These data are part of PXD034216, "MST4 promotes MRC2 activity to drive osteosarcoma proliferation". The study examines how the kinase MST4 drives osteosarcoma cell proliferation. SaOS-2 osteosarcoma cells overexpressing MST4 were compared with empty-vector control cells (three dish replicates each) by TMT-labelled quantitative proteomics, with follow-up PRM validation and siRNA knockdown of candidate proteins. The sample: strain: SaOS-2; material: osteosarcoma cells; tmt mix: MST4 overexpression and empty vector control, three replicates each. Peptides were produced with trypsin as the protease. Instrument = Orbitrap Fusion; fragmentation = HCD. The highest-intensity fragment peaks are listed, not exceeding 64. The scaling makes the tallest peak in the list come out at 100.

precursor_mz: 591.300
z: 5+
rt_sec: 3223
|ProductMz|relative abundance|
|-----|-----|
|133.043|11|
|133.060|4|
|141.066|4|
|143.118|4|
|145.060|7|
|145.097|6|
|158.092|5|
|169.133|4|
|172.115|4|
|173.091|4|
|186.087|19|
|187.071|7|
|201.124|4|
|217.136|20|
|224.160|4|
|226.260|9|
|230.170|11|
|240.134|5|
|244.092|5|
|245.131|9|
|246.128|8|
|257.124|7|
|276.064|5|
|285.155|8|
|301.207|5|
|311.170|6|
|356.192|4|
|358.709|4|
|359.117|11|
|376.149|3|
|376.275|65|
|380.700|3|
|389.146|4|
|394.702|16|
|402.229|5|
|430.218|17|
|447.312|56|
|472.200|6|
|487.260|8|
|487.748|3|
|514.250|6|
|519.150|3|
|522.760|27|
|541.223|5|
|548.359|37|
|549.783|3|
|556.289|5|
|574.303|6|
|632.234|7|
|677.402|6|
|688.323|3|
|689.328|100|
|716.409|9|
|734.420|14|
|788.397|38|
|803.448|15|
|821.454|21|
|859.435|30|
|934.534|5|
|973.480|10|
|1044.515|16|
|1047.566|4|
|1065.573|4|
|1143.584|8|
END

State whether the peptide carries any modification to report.
Yes: a TMT 6/10/11-plex tag on the N-terminus, carbamidomethylation on C16 and a TMT 6/10/11-plex tag on K25.

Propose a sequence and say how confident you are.
[TMT6plex]-AEGSDVANAVLDGADC[Carbamidomethyl]IMLSGETAK[TMT6plex] (0.99)

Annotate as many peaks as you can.
y1 376.275; y2 447.312; y2^2+ 224.160; y3 548.359; y4 677.402; y5 734.420; y6 821.454; y7 934.534; y8 1065.573; b1 301.207; b4 574.303; b5 689.328; b6 788.397; b7 859.435; b8 973.480; b9 1044.515; b10 1143.584; y5-18 716.409; y5-18^2+ 358.709; y6-18 803.448; y6-18^2+ 402.229; y8-18 1047.566; b4-18 556.289; int GS 145.060; int TA-28 145.097; int AN-28 158.092; int TA 173.091; int AN 186.087; int EG 187.071; int LS 201.124; int IM-28 217.136; int DGA 244.092; int IM 245.131; int ANA 257.124; int DC[Carbamidomethyl] 276.064; int VAN 285.155; int VANA 356.192; int DGAD 359.117; int DC[Carbamidomethyl]I 389.146; immonium C(cam) 133.043; tag ion 230.170

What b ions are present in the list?
b1, b4, b5, b6, b7, b8, b9 and b10.

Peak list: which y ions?
y1, y2, y3, y4, y5, y6, y7 and y8.

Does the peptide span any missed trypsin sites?
No.

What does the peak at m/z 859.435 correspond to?
m/z: 859.435 | Ion: b7 | Description: the first 7 residues (AEGSDVA), charge 1+